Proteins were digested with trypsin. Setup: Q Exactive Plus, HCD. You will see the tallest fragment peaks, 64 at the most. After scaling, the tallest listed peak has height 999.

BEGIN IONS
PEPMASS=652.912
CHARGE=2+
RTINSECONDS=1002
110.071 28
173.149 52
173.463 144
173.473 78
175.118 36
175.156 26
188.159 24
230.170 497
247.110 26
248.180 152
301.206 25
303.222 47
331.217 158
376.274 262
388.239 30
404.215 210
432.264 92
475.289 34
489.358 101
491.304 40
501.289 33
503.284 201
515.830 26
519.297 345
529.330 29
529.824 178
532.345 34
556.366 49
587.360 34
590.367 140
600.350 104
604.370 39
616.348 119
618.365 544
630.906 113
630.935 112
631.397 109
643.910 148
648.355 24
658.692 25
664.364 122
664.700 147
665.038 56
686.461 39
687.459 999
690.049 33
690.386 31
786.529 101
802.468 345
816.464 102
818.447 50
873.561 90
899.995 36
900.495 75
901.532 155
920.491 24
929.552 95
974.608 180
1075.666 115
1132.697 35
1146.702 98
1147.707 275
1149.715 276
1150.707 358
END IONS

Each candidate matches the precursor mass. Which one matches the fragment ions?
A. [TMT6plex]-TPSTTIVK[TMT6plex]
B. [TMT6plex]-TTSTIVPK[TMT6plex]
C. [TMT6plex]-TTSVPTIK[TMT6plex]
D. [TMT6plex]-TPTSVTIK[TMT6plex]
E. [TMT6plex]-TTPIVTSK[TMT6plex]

C fits best.

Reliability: high, 99%
Ions assigned:
mz,ion
687.459,y4
618.365,b4
230.170,cleaved tag
519.297,b3
376.274,y1
974.608,y7
331.217,b1
643.910,p-18^2
590.367,a4
600.350,b4-18
816.464,b6
489.358,y2
786.529,y5
929.552,b7
432.264,b2
873.561,y6
303.222,a1
491.304,a3
501.289,b3-18